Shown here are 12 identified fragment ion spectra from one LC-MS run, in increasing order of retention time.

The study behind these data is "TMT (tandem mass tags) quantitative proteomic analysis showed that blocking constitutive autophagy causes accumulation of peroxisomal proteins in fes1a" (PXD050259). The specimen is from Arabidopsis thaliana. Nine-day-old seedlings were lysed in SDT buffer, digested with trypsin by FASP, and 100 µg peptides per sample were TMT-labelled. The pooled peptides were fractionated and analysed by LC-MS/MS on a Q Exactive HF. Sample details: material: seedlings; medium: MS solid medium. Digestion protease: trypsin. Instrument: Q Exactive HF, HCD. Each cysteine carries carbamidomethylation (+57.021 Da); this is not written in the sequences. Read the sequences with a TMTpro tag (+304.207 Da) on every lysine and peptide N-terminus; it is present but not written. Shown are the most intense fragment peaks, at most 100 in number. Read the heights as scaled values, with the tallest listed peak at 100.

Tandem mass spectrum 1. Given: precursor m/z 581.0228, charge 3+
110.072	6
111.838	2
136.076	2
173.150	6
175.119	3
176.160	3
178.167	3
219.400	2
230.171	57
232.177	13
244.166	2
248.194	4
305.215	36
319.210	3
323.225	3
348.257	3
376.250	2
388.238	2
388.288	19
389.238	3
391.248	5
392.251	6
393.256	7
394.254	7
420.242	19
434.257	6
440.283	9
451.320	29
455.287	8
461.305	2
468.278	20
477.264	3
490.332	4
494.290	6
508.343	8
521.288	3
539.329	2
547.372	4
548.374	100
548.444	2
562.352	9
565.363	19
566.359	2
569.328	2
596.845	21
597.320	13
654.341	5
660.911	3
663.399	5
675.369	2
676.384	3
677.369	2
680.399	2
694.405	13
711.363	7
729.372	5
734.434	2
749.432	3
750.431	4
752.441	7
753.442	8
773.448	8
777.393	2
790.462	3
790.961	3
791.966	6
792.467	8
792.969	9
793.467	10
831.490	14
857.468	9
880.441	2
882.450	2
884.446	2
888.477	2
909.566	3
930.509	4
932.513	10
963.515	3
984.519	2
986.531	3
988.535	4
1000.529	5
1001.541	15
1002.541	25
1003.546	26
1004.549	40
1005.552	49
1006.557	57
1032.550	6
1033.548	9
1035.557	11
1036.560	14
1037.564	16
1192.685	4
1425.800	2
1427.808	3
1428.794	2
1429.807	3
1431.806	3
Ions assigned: y1 = 451.320, y2 = 548.374, y3 = 663.399, y4 = 734.434, y5 = 831.490, y7++ = 660.911, b1 = 420.242, b2 = 477.264, b3 = 909.566, b3++ = 455.287, b5++ = 539.329, b6 = 1192.685, b6++ = 596.845, a1 = 392.251, tag ion = 305.215
Peptide call: DGKPADPK via the M+1 peak
Chance of being right: 0.99
Neutral mass: 1740.047 Da (M+1 peak)

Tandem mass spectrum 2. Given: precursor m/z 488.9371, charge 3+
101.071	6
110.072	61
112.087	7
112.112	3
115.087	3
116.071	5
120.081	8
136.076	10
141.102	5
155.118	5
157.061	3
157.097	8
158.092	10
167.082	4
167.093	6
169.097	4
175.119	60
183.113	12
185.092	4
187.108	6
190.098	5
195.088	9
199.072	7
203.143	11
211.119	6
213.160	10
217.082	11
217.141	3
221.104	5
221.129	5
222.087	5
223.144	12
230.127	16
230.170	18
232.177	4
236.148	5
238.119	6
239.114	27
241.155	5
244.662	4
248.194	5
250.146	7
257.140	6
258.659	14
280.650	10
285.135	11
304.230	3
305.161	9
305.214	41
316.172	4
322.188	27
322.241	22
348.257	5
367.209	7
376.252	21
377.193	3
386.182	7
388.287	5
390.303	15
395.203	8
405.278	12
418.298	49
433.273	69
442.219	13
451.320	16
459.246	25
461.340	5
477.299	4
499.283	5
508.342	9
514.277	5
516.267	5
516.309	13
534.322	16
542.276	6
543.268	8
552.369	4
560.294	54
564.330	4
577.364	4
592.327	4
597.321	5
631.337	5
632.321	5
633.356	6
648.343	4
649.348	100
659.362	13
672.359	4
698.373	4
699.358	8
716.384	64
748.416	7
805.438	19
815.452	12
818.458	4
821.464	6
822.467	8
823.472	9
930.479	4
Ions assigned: y1 = 175.119, y2 = 322.188, y3 = 459.246, y3++ = 230.127, y4 = 560.294, y4++ = 280.650, y5 = 659.362, y6 = 716.384, y7 = 815.452, y8 = 930.479, y9++ = 516.267, b1 = 433.273, b2 = 534.322, b3 = 649.348, b4 = 748.416, b5 = 805.438, y1-NH3 = 158.092, y2-NH3 = 305.161, y3-NH3 = 442.219, y4-NH3 = 543.268, y6-H2O = 698.373, y6-NH3 = 699.358, b2-H2O = 516.309, b3-H2O = 631.337, b3-NH3 = 632.321, a1 = 405.278, internal-VG = 157.097, internal-TD-H2O = 199.072, internal-TH-CO = 211.119, internal-TD = 217.082, internal-TH-H2O = 221.104, internal-TH = 239.114, internal-HF-CO = 257.140, internal-HF = 285.135, internal-THF = 386.182, internal-GVTH = 395.203, immonium Q = 101.071, immonium H = 110.072, immonium R-NH3 = 112.087, immonium F = 120.081, tag ion = 305.214
Peptide call: QTDVGVTHFR via the M+1 peak
Chance of being right: 0.99
Neutral mass: 1463.789 Da (M+1 peak)

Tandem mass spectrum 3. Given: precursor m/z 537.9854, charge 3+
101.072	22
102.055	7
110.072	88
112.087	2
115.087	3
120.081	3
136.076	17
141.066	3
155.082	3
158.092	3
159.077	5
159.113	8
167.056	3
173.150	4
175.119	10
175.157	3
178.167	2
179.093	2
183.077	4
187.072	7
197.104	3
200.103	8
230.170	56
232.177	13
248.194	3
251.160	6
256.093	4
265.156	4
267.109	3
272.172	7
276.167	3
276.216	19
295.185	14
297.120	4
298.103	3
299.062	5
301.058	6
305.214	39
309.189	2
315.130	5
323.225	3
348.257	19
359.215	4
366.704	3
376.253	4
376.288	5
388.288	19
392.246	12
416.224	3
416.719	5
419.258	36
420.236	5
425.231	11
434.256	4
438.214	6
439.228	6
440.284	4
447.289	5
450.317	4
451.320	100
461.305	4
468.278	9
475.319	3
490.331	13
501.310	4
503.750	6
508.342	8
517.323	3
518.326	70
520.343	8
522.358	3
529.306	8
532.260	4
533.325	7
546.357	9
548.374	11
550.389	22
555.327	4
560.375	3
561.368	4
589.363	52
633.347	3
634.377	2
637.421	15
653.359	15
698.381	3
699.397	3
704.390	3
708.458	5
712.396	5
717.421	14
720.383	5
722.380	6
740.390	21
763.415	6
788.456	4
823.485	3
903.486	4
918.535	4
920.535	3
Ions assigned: y1 = 451.320, y2 = 550.389, y3 = 637.421, y4 = 708.458, y5 = 823.485, b1 = 419.258, b2 = 518.326, b3 = 589.363, b4 = 717.421, b5 = 788.456, b6 = 903.486, a2 = 490.331, a3 = 561.368, internal-QAD = 315.130, immonium Q = 101.072, tag ion = 305.214
Peptide call: NVAQADASVK via the M+1 peak
Chance of being right: 0.99
Neutral mass: 1610.934 Da (M+1 peak)

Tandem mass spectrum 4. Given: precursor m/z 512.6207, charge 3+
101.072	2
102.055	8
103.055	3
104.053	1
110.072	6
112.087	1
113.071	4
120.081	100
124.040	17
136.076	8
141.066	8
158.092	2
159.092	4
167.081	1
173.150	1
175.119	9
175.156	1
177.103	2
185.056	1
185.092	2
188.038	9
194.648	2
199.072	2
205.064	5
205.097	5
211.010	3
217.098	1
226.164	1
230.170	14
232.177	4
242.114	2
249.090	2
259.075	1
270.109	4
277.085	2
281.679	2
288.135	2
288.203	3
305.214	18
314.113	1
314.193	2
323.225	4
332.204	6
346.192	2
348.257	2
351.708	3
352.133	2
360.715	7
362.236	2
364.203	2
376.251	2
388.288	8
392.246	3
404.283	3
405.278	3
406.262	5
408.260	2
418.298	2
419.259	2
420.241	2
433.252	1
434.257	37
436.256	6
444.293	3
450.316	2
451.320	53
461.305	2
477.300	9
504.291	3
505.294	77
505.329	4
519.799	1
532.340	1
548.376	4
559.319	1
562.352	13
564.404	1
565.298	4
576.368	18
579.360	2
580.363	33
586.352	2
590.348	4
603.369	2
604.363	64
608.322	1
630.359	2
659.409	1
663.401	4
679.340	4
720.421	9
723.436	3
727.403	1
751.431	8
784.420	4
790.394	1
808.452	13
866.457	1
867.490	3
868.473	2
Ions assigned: y1 = 451.320, y1++ = 226.164, y2 = 580.363, y3 = 727.403, y3++ = 364.203, y4 = 784.420, b1 = 434.257, b2 = 505.294, b3 = 604.363, b4 = 751.431, b5 = 808.452, y2-H2O = 562.352, y2-H2O++ = 281.679, y3-CH4SO = 663.401, y3-CH4SO++ = 332.204, y4-CH4SO = 720.421, y5-CH4SO = 867.490, b3-H2O = 586.352, a1 = 406.262, a2 = 477.300, a3 = 576.368, a4 = 723.436, internal-FG-CO = 177.103, internal-GM(+15.99) = 205.064, internal-FG = 205.097, internal-M(+15.99)E-CO = 249.090, internal-M(+15.99)E-H2O = 259.075, internal-M(+15.99)E = 277.085, internal-FGM(+15.99) = 352.133, immonium E = 102.055, immonium M = 104.053, immonium F = 120.081, tag ion = 305.214
Peptide call: EAVFGM(+15.99)EK via the M+1 peak
Chance of being right: 0.99
Neutral mass: 1534.840 Da (M+1 peak)

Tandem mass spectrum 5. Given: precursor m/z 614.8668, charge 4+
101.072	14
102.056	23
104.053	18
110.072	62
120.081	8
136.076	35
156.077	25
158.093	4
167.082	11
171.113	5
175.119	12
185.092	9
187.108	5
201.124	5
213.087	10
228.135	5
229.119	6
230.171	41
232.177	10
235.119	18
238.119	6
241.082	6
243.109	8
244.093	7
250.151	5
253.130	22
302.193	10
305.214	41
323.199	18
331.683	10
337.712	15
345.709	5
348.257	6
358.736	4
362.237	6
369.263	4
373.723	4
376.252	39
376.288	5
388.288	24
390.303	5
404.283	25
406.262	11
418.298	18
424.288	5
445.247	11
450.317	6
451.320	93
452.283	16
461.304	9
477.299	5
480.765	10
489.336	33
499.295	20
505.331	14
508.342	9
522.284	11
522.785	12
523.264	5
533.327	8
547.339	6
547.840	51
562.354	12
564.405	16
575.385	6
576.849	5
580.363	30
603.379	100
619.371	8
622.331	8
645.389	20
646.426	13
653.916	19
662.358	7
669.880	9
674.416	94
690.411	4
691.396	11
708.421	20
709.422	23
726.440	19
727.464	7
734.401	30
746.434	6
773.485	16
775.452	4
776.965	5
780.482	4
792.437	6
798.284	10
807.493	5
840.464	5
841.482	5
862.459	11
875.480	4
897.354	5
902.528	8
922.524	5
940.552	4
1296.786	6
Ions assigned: y1 = 451.320, y2 = 580.363, y3 = 708.421, y4 = 807.493, y5 = 922.524, y6+++ = 452.283, y7++ = 726.440, y8++ = 776.965, y9++ = 841.482, b1 = 376.252, b2 = 489.336, b3 = 603.379, b4 = 674.416, b5 = 773.485, b6 = 902.528, y2-H2O = 562.354, y3-H2O = 690.411, y3-NH3 = 691.396, y3-H2O++ = 345.709, a1 = 348.257, a3 = 575.385, internal-PKD = 645.389, internal-TPKD = 746.434, immonium Q = 101.072, immonium E = 102.056, tag ion = 305.214, y3 isotope = 709.422
Peptide call: ALNAVETPKDVQEK via the M+2 peak
Chance of being right: 0.99
Neutral mass: 2455.438 Da (M+2 peak)

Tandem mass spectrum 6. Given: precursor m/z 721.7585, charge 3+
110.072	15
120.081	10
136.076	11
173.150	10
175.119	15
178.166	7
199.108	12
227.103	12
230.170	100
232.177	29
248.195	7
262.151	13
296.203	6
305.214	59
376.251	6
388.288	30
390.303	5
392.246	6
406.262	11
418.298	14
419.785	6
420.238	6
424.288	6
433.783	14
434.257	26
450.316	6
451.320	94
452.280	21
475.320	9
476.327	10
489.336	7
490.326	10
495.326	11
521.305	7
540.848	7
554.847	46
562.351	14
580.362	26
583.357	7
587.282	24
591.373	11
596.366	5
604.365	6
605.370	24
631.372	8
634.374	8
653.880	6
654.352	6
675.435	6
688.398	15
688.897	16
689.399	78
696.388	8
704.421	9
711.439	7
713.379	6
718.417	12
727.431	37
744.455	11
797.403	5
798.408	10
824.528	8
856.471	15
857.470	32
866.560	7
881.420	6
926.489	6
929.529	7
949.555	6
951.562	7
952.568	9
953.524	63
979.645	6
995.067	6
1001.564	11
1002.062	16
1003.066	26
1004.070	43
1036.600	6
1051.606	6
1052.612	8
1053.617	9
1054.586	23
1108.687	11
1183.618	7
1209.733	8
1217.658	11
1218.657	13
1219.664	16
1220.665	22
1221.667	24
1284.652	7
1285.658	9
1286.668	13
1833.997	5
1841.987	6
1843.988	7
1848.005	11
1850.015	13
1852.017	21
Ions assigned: y1 = 451.320, y2 = 580.362, y3 = 727.431, y4 = 856.471, y5 = 953.524, y7 = 1183.618, b1 = 434.257, b2 = 866.560, b2++ = 433.783, b3 = 979.645, b3++ = 490.326, b4 = 1108.687, b4++ = 554.847, b5 = 1209.733, b5++ = 605.370, b7++ = 718.417, y2-H2O = 562.351, b5-H2O++ = 596.366, a1 = 406.262, internal-KLE = 675.435, immonium F = 120.081, tag ion = 305.214, y4 isotope = 857.470
Peptide call: EKLETPEFEK via the M+1 peak
Chance of being right: 0.99
Neutral mass: 2162.254 Da (M+1 peak)

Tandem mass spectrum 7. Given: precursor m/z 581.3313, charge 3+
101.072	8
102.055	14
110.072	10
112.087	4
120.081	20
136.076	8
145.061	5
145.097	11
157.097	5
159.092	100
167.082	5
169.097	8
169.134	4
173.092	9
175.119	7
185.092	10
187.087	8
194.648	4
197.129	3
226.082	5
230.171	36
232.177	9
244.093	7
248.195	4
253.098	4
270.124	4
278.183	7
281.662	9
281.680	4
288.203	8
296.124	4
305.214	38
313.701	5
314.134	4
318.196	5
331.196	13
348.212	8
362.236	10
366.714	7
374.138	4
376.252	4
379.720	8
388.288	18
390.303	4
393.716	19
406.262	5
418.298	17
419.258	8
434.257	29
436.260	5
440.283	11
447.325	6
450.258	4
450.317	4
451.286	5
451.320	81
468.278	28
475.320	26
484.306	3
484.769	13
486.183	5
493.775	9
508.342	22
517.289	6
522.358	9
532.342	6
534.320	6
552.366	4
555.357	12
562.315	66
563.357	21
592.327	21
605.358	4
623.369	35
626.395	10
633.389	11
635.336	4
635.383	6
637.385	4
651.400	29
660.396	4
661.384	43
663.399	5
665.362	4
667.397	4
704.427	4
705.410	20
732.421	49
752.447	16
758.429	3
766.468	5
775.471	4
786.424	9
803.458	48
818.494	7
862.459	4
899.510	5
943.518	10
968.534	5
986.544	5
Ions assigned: y1 = 451.320, y3 = 651.400, y4 = 752.447, b1 = 434.257, b2 = 562.315, b3 = 661.384, b4 = 732.421, b5 = 803.458, y2-H2O++ = 281.680, a1 = 406.262, a2 = 534.320, a3 = 633.389, a4 = 704.427, immonium Q = 101.072, immonium E = 102.055, immonium W = 159.092, tag ion = 305.214
Peptide call: EQVAAWTAEK via the M+1 peak
Chance of being right: 0.98
Neutral mass: 1740.972 Da (M+1 peak)

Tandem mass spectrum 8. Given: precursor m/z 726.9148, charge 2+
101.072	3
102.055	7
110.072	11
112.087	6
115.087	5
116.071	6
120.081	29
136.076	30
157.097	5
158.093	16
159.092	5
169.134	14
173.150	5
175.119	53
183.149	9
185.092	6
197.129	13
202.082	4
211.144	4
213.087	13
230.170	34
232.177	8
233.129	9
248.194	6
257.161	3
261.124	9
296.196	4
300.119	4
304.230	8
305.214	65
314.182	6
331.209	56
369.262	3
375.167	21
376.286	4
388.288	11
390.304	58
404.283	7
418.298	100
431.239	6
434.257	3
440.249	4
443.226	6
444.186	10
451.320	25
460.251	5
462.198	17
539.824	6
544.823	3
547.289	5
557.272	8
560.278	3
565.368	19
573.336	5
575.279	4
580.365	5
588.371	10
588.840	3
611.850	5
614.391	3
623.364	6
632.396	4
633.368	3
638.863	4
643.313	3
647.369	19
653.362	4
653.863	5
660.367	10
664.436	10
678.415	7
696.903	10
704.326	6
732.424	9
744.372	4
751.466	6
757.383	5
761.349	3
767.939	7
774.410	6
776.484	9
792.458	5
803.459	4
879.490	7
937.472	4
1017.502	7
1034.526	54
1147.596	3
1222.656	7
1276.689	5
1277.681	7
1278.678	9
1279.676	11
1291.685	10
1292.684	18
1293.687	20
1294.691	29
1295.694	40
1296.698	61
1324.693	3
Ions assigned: y1 = 175.119, y3 = 331.209, y4 = 460.251, y5 = 573.336, y6 = 660.367, y7 = 774.410, y8 = 937.472, y9 = 1034.526, b1 = 418.298, b3 = 678.415, b4 = 792.458, b5 = 879.490, y1-NH3 = 158.093, y2-NH3 = 257.161, y3-NH3 = 314.182, y4-NH3 = 443.226, y7-NH3 = 757.383, y9-NH3 = 1017.502, a1 = 390.304, internal-PYN = 375.167, internal-PYNS = 462.198, internal-PYNSI = 575.279, internal-PYNSIE = 704.326, immonium E = 102.055, immonium R-NH3 = 112.087, immonium Y = 136.076, tag ion = 305.214
Peptide call: LPYNSIEGVR via the M+1 peak
Chance of being right: 0.99
Neutral mass: 1451.815 Da (M+1 peak)

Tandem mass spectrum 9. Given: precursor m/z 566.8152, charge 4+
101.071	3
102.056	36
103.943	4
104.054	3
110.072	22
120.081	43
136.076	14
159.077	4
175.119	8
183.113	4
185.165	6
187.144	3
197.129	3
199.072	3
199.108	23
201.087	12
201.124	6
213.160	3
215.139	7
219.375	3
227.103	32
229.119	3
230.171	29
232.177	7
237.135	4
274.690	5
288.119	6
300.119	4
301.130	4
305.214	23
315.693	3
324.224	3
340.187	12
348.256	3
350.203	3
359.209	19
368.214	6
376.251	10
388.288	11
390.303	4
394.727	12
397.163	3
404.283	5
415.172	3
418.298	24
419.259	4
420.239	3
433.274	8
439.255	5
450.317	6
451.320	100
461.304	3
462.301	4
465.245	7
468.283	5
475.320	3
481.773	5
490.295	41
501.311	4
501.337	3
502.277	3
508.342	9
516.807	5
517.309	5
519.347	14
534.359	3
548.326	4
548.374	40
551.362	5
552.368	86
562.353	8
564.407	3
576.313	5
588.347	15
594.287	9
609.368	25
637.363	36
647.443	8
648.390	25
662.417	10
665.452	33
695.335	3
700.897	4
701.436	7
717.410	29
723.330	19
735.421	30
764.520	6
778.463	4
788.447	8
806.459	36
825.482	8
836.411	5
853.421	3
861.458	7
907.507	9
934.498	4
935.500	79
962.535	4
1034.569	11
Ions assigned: y1 = 451.320, y2 = 548.374, y2++ = 274.690, y3 = 662.417, y4 = 825.482, y5 = 962.535, y5++ = 481.773, y9++ = 700.897, b1 = 376.251, b2 = 433.274, b3 = 490.295, b4 = 637.363, y14-H2O++ = 935.500, a1 = 348.256, a3 = 462.301, a4 = 609.368, internal-PEI = 340.187, internal-HYN = 415.172, internal-PEIV = 439.255, internal-PEIVH = 576.313, immonium E = 102.056, immonium H = 110.072, immonium F = 120.081, immonium Y = 136.076, tag ion = 305.214
Peptide call: AGGFPEPEIVHYNPK via the M+1 peak
Chance of being right: 0.99
Neutral mass: 2263.232 Da (M+1 peak)

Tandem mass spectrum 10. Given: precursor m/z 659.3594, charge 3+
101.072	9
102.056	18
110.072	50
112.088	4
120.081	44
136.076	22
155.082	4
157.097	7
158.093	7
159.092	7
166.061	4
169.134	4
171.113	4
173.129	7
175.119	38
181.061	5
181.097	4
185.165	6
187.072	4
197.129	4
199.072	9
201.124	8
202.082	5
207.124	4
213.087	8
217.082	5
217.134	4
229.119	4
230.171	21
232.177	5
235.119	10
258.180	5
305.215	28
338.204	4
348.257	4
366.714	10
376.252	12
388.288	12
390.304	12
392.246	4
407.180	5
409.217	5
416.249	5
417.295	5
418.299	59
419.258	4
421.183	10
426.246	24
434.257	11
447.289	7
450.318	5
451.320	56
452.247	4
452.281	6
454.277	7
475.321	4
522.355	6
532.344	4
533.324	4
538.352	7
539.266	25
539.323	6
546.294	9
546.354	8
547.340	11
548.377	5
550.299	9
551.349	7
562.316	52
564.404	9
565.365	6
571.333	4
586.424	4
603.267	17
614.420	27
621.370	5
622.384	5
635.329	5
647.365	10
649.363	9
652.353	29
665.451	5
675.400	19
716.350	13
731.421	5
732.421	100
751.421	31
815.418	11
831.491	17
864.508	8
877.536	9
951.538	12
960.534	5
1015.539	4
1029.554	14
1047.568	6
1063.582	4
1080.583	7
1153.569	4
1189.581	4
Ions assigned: y1 = 175.119, y5 = 603.267, y6 = 716.350, y7 = 815.418, y9 = 1015.539, b1 = 376.252, b2 = 447.289, b3 = 562.316, b4 = 675.400, b5 = 732.421, b6 = 831.491, b7 = 960.534, b8 = 1047.568, y1-NH3 = 158.093, y5-CH4SO = 539.266, y6-CH4SO = 652.353, y7-CH4SO = 751.421, y8-CH4SO = 864.508, y9-CH4SO = 951.538, y10-CH4SO = 1080.583, b8-H2O = 1029.554, a1 = 348.257, immonium E = 102.056, immonium H = 110.072, immonium R-NH3 = 112.088, tag ion = 305.215
Peptide call: AADLGVESIVIGM(+15.99)SHR via the M+1 peak
Chance of being right: 0.99
Neutral mass: 1975.056 Da (M+1 peak)

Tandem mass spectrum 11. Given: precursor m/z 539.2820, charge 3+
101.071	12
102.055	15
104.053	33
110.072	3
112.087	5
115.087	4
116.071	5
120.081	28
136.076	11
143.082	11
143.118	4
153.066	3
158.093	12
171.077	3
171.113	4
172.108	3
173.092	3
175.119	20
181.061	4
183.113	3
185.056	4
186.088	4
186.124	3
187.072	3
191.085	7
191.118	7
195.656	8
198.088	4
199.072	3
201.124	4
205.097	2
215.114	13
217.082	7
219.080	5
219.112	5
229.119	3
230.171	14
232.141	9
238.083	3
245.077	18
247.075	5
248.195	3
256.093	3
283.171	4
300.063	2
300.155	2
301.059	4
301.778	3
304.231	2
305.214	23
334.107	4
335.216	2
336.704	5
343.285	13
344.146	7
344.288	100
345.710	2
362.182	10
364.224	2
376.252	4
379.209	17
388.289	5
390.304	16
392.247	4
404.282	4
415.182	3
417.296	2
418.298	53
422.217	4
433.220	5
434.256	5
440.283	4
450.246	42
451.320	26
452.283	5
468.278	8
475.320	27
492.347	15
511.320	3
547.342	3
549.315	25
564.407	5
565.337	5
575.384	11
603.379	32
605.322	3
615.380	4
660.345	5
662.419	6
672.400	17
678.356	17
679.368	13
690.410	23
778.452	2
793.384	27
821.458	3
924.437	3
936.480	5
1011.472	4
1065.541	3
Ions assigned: y1 = 175.119, y2 = 232.141, y3 = 379.209, y4 = 450.246, y5 = 549.315, y6 = 678.356, y7 = 793.384, b1 = 418.298, b2 = 475.320, b3 = 603.379, b4 = 690.410, b5 = 821.458, b6 = 936.480, y1-NH3 = 158.093, y2-NH3 = 215.114, y3-NH3 = 362.182, y4-NH3 = 433.220, y6-H2O = 660.345, b4-H2O = 672.400, a1 = 390.304, a3 = 575.384, a4 = 662.419, internal-VA-CO = 143.118, internal-VA = 171.113, internal-GQ = 186.088, internal-SM-CO = 191.085, internal-AF-CO = 191.118, internal-EV-CO = 201.124, internal-FG = 205.097, internal-DE-CO = 217.082, internal-SM = 219.080, internal-AF = 219.112, internal-EV = 229.119, internal-DE = 245.077, internal-MD = 247.075, internal-EVA = 300.155, internal-SMD = 334.107, internal-DEV = 344.146, internal-DEVA = 415.182, immonium Q = 101.071, immonium E = 102.055, immonium M = 104.053, immonium R-NH3 = 112.087, immonium F = 120.081, tag ion = 305.214
Peptide call: IGQSMDEVAFGR via the M+2 peak
Chance of being right: 0.99
Neutral mass: 1614.824 Da (M+2 peak)

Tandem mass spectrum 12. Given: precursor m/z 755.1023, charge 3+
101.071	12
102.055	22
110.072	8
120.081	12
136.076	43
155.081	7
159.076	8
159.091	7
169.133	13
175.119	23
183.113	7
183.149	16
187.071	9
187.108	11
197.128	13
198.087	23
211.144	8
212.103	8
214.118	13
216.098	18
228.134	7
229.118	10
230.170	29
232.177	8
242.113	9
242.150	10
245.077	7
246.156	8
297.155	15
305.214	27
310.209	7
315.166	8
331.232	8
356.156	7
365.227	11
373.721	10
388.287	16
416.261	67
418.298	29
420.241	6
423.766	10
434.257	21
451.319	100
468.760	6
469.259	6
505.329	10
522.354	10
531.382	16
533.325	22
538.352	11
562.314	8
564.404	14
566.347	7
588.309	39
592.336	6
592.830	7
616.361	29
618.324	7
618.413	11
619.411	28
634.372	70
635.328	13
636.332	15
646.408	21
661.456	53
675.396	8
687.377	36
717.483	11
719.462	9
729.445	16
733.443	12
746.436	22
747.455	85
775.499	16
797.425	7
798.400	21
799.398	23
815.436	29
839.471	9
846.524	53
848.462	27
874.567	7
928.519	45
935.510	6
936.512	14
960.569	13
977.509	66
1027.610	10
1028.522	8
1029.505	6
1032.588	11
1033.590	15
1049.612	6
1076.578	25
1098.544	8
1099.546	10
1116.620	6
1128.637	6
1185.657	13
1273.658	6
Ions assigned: y1 = 451.319, y2 = 522.354, y3 = 619.411, y3++ = 310.209, y7 = 1033.590, b1 = 418.298, b2 = 505.329, b3 = 618.413, b4 = 717.483, b5 = 846.524, b7 = 1032.588, immonium E = 102.055, tag ion = 305.214
Peptide call: LSLVEGEPVLGEN(+0.98)PAK via the M+2 peak
Chance of being right: 0.90
Neutral mass: 2262.285 Da (M+2 peak)